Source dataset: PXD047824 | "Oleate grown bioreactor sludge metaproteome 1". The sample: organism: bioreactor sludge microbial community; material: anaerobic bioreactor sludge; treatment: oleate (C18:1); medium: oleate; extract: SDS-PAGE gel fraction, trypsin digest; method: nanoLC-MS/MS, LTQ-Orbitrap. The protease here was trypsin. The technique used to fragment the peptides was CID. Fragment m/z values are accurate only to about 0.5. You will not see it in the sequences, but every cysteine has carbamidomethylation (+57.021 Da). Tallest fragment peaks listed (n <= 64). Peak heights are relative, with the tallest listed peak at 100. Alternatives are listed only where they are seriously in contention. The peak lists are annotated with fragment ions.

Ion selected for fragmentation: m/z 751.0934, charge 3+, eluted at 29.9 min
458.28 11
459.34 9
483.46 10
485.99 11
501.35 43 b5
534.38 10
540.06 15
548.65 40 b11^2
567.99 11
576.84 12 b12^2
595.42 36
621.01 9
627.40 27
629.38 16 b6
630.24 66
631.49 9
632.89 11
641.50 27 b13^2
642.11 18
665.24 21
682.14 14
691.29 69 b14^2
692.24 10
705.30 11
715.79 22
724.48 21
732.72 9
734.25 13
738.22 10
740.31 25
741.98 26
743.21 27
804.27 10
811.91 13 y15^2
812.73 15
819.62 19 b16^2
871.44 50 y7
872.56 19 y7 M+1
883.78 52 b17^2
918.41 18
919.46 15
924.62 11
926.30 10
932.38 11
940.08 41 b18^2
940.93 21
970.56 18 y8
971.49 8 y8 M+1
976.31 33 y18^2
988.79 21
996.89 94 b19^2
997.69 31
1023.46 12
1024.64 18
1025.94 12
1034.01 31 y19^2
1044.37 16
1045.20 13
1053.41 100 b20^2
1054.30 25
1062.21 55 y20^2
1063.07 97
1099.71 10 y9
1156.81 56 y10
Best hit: KGDTVKPGQAIGEVQEQLLIK
Posterior probability: 99%
Alternative assignments: n/a
Modifications: none
Elemental formula: C99H171N27O32
Calculated monoisotopic mass: 2250.2583 Da
Error: +0.0 ppm
Share of listed intensity explained: 50%
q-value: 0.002